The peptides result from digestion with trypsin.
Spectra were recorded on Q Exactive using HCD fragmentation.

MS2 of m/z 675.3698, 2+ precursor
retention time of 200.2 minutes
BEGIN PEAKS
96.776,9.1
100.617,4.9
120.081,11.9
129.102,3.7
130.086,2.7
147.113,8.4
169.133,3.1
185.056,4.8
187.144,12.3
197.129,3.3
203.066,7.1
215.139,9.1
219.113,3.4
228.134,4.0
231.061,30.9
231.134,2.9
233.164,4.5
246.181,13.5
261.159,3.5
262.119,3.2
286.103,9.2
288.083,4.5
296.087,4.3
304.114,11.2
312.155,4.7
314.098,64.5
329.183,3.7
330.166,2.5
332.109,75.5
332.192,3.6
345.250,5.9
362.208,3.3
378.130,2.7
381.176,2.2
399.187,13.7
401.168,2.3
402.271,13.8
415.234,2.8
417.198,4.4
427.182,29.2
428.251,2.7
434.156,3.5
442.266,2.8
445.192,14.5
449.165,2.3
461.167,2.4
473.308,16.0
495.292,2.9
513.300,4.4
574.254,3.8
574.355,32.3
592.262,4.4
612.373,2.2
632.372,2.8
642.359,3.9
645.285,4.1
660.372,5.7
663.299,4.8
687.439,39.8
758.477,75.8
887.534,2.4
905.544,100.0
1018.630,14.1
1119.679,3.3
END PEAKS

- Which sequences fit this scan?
  DDTLFALTAGVVK (confidence 99%)

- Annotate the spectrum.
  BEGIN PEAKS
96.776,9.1 [?]
100.617,4.9 [?]
120.081,11.9 [Imm-F]
129.102,3.7 [y1-H2O]
130.086,2.7 [y1-NH3]
147.113,8.4 [y1]
169.133,3.1 [?]
185.056,4.8 [?]
187.144,12.3 [internal-TL-CO]
197.129,3.3 [internal-TL-H2O]
203.066,7.1 [a2]
215.139,9.1 [internal-TL]
219.113,3.4 [internal-FA]
228.134,4.0 [internal-AGV]
231.061,30.9 [b2]
231.134,2.9 [?]
233.164,4.5 [internal-LF-CO]
246.181,13.5 [y2]
261.159,3.5 [internal-LF]
262.119,3.2 [?]
286.103,9.2 [?]
288.083,4.5 [?]
296.087,4.3 [?]
304.114,11.2 [a3]
312.155,4.7 [internal-DTL-H2O]
314.098,64.5 [b3-H2O]
329.183,3.7 [internal-TAGV]
330.166,2.5 [internal-DTL]
332.109,75.5 [b3]
332.192,3.6 [?]
345.250,5.9 [y3]
362.208,3.3 [internal-TLF]
378.130,2.7 [?]
381.176,2.2 [?]
399.187,13.7 [?]
401.168,2.3 [?]
402.271,13.8 [y4]
415.234,2.8 [?]
417.198,4.4 [a4]
427.182,29.2 [b4-H2O]
428.251,2.7 [?]
434.156,3.5 [?]
442.266,2.8 [?]
445.192,14.5 [b4]
449.165,2.3 [?]
461.167,2.4 [?]
473.308,16.0 [y5]
495.292,2.9 [?]
513.300,4.4 [?]
574.254,3.8 [b5-H2O]
574.355,32.3 [y6]
592.262,4.4 [b5]
612.373,2.2 [?]
632.372,2.8 [?]
642.359,3.9 [?]
645.285,4.1 [b6-H2O]
660.372,5.7 [?]
663.299,4.8 [b6]
687.439,39.8 [y7]
758.477,75.8 [y8]
887.534,2.4 [y9-H2O]
905.544,100.0 [y9]
1018.630,14.1 [y10]
1119.679,3.3 [y11]
END PEAKS

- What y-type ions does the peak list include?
  y1, y2, y3, y4, y5, y6, y7, y8, y9, y10 and y11.

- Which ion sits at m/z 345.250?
  At m/z 345.250: y3, corresponding to the last 3 residues (VVK), charge 1+.